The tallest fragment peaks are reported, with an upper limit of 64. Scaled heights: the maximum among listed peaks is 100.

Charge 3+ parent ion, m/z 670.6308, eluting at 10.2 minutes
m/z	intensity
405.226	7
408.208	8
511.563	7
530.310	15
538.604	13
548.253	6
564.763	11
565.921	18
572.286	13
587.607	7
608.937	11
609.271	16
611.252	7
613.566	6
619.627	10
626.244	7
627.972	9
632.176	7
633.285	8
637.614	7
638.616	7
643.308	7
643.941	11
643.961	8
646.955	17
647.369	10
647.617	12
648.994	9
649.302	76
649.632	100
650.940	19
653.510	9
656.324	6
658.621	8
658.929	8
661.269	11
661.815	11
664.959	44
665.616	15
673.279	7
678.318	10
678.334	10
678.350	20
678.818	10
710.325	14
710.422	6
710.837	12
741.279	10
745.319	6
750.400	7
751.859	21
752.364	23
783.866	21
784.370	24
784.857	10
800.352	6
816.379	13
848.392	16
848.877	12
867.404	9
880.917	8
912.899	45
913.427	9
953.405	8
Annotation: 530.31 -> y5; 572.29 -> y10++; 710.33 -> y12++ +M(+15.99)E; 783.87 -> y13++ +F; 848.39 -> y14++ +E; 912.90 -> y15++ +E; 608.94 -> y15+++; 646.96 -> y16+++ +N; 750.40 -> y7-CH4SO; 678.33 -> y12-CH4SO++; 751.86 -> y13-CH4SO++; 816.38 -> y14-CH4SO++; 649.30 -> prec-CH4SO+++; 664.96 -> prec-NH3+++; 609.27 -> y15+++ isotope; 649.63 -> prec-CH4SO+++ isotope; 752.36 -> y13-CH4SO++ isotope; 784.37 -> y13++ isotope
Interpretation: ANEEFM(+15.99)ESNKM(+15.99)HAINGR
P(correct): 90%
Alternatives: none found
Calculated monoisotopic mass: 2008.8731 Da; Precursor error: -1.3 ppm; Backbone bonds with an ion: 7 of 16; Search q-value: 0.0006; From protein: ferroxidase (CP, A0AAA9T0U0); Organism: Bos taurus; Precursor neutral mass: 2008.871 Da

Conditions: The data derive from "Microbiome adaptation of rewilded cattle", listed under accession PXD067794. The biological material was derived from Bos taurus. Recorded for this sample: material: feces; setting: rewilded free-ranging herd, forest and coastal foraging; extract: microbial cell protein, in-gel tryptic digest. Digestion protease: trypsin. MS instrument: timsTOF Pro.